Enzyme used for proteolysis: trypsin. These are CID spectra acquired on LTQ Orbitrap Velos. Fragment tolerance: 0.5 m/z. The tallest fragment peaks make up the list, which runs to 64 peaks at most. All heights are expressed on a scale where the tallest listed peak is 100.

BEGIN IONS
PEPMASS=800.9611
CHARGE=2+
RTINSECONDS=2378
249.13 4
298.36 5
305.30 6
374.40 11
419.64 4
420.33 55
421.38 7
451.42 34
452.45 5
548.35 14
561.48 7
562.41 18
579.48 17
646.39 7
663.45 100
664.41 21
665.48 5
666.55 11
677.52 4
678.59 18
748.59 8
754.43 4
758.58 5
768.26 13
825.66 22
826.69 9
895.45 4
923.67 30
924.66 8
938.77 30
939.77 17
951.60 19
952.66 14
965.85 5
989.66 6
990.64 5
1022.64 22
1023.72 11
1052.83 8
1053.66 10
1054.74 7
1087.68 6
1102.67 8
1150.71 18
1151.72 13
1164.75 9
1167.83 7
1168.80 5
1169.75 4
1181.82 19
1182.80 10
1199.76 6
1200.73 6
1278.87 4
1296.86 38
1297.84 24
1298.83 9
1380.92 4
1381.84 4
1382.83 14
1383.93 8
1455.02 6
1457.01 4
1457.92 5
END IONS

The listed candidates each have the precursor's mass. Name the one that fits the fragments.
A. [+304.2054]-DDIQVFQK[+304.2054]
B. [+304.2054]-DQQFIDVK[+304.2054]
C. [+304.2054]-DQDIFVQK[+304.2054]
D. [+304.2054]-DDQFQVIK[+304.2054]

Candidate C: [+304.2054]-DQDIFVQK[+304.2054]. Matches among the b and y ions: 7 for A, 7 for B, 13 for C and 6 for D.

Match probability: 0.99
Ion assignments: b_1 (420.33) | b_1 isotope (421.38) | y_1 (451.42) | y_1 isotope (452.45) | b_2 (548.35) | y_2-H2O (561.48) | y_2-NH3 (562.41) | y_2 (579.48) | b_3-NH3 (646.39) | b_3 (663.45) | b_3 isotope (664.41) | y_3 (678.59) | b_4-H2O (758.58) | y_4 (825.66) | y_4 isotope (826.69) | b_5 (923.67) | b_5 isotope (924.66) | y_5 (938.77) | y_5 isotope (939.77) | b_6 (1022.64) | b_6 isotope (1023.72) | y_6 (1053.66) | y_6 isotope (1054.74) | b_7 (1150.71) | b_7 isotope (1151.72) | y_7-NH3 (1164.75) | y_7 (1181.82) | y_7 isotope (1182.80)